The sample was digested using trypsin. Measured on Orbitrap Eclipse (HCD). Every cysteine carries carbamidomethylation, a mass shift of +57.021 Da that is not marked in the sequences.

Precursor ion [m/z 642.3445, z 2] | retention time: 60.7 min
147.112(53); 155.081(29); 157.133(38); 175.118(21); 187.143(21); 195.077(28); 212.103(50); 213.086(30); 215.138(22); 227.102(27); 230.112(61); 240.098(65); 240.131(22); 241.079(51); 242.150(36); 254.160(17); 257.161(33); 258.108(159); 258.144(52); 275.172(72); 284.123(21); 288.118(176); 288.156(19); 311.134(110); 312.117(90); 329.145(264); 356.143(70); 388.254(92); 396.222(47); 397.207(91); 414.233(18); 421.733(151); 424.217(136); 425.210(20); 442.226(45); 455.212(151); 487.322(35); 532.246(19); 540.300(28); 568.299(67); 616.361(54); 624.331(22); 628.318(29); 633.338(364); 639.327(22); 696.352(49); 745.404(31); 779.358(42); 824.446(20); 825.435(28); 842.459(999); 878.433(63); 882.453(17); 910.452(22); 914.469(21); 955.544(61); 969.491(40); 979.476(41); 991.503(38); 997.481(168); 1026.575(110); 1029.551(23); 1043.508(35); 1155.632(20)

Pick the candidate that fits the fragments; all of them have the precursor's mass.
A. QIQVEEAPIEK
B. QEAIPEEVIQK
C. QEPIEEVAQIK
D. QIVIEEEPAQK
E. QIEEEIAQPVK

Chosen: B (QEAIPEEVIQK).

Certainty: 0.99
What each peak is: 147.112 (y1), 227.102 (int PE), 230.112 (a2), 240.098 (b2-H2O), 241.079 (b2-NH3), 242.150 (int IQ), 257.161 (y2-H2O), 258.108 (b2), 258.144 (y2-NH3), 275.172 (y2), 311.134 (b3-H2O), 312.117 (b3-NH3), 329.145 (b3), 356.143 (int PEE), 388.254 (y3), 414.233 (a4), 421.733 (y7++), 424.217 (b4-H2O), 442.226 (b4), 455.212 (int PEEV), 487.322 (y4), 568.299 (int PEEVI), 616.361 (y5), 633.338 (prec-H2O++), 696.352 (int PEEVIQ), 745.404 (y6), 779.358 (b7-H2O), 824.446 (y7-H2O), 825.435 (y7-NH3), 842.459 (y7), 955.544 (y8), 991.503 (b9-H2O), 1026.575 (y9), 1155.632 (y10)